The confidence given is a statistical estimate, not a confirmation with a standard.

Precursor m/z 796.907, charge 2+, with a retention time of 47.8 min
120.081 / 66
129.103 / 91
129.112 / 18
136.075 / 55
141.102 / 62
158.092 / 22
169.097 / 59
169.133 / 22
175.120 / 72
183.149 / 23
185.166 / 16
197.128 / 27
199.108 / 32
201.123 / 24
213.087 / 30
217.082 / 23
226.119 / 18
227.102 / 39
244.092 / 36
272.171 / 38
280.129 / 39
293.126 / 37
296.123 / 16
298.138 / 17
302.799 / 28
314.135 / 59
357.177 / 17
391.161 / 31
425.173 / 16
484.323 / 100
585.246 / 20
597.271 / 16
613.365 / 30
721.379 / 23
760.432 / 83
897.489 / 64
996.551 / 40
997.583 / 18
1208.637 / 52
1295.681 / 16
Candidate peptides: {"APESPDVHFEPVIR": 0.99}
Mods: none; Molecular formula: C72H109N19O22; Explained intensity: 66%; Cleavages seen: 9 of 13; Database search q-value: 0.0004; Measured neutral mass: 1591.799 Da; Specificity: one end was not made by the enzyme; Residues whose order the peaks leave open: A1-P2, P5-D6, P11-I13
Matched peaks: 120.081 (imm(F)), 129.112 (imm(R)), 141.102 (a2), 158.092 (y1-NH3), 169.097 (b2), 169.133 (int. PV-CO), 175.120 (y1), 197.128 (int. PV), 199.108 (int. PE-CO), 213.087 (int. PD), 217.082 (int. ES), 227.102 (int. PE), 280.129 (b3-H2O), 296.123 (int. PES-H2O), 298.138 (b3), 314.135 (int. PES), 484.323 (y4), 613.365 (y5), 760.432 (y6), 897.489 (y7), 996.551 (y8), 1208.637 (y10), 1295.681 (y11)

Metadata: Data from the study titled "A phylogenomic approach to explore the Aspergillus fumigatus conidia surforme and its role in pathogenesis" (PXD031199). Recorded for this sample: material: conidial surface peptides (trypsin shaving); medium: potato dextrose agar. The peptides result from digestion with trypsin. Acquisition was done on Q Exactive HF.